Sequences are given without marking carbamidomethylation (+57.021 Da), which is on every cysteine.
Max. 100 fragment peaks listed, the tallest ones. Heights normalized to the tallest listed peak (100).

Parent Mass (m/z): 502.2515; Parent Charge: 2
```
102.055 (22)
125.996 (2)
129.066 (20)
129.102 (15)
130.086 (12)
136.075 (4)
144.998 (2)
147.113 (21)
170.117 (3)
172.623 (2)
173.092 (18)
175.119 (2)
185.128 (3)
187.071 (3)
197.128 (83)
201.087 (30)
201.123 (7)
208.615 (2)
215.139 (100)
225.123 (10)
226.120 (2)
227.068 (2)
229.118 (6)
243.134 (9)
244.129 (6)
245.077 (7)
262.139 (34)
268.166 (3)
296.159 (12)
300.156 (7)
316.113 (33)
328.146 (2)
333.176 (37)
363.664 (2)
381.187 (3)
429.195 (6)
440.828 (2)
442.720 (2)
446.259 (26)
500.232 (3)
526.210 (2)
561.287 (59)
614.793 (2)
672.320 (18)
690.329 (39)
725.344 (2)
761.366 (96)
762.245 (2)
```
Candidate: EIAEDLADK
Confidence: very high, 99%
Lower-ranked matches: none
Monoisotopic mass: 1002.4870 Da; Error: +1.5 ppm; Explained intensity: 82%; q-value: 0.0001; Source protein: Apolipoprotein C-I (apoc1, E9QDI1); Location: 40-48; Organism: Danio rerio
Fragment assignments: 215.139 a2+, 761.366 y7+, 561.287 y5+, 690.329 y6+, 333.176 y3+, 262.139 y2+, 316.113 AED internal, 201.087 AE internal, 446.259 y4+, 102.055 a1+, 147.113 y1+, 173.092 AE-CO internal, 672.320 y6-H2O+, 129.102 y1-H2O+, 296.159 b3-H2O+, 130.086 y1-NH3+, 225.123 b2-H2O+, 243.134 b2+, 201.123 DL-CO internal, 245.077 ED internal, 300.156 DLA internal, 229.118 DL internal, 429.195 IAED internal, 244.129 y2-H2O+, 187.071 AD internal, 381.187 y7++, 185.128 IA internal, 227.068 ED-H2O internal

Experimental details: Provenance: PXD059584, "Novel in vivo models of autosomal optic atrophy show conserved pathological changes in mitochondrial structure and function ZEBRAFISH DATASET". Source organism: Danio rerio. Recorded for this sample: material: larval heads. Protease used: trypsin. Spectra from Q Exactive. Charge deconvolution was applied to those fragments whose charge was readable.